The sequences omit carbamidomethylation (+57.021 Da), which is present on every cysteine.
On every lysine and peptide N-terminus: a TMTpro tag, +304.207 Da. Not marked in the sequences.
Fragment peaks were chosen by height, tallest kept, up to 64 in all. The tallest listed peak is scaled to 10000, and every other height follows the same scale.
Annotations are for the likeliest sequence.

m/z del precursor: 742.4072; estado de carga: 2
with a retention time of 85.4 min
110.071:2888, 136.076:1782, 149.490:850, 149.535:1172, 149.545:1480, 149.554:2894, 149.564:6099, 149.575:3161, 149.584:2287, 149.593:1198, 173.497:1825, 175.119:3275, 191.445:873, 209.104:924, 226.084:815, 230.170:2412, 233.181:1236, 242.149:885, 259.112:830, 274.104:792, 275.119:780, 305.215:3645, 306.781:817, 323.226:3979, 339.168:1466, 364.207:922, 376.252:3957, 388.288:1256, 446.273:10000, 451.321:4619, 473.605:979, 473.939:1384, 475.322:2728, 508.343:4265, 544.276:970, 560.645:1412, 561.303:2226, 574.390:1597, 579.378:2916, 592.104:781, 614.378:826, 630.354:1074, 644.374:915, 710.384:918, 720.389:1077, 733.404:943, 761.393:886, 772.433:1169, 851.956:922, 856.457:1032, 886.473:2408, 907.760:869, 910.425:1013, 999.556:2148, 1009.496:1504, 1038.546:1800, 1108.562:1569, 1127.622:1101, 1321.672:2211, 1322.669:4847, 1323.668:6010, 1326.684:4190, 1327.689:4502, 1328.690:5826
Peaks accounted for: y1 = 175.12; y4 = 446.27; y5 = 561.30; y8 = 910.43; y9 = 1009.50; y10 = 1108.56; b1 = 376.25; b2 = 475.32; b3 = 574.39; b7 = 1038.55; y5-NH3 = 544.28; precursor-H2O^2 = 733.40; internal DGT = 274.10; imm Y = 136.08; intact tag = 305.22
Sequence: AVVGYEDGTIR
How sure: firm, 99%
Elemental formula: C59[13C]7H107N15[15N]2O21 | Error: -0.3 ppm | Bonds covered: 6 of 10 | Protein match: Angio-associated migratory cell protein (Aamp, J3QN89) | Location: 232-242

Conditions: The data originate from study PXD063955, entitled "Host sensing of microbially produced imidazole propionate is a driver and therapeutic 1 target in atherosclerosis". Organism(s): Mus musculus. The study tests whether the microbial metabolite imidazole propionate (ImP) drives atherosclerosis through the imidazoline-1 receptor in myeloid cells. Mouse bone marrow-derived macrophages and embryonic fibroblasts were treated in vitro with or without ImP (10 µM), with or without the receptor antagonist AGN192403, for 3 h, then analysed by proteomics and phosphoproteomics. The protein sample was treated with trypsin for digestion. The fragmentation method was HCD, and the measurements were made on Orbitrap Fusion.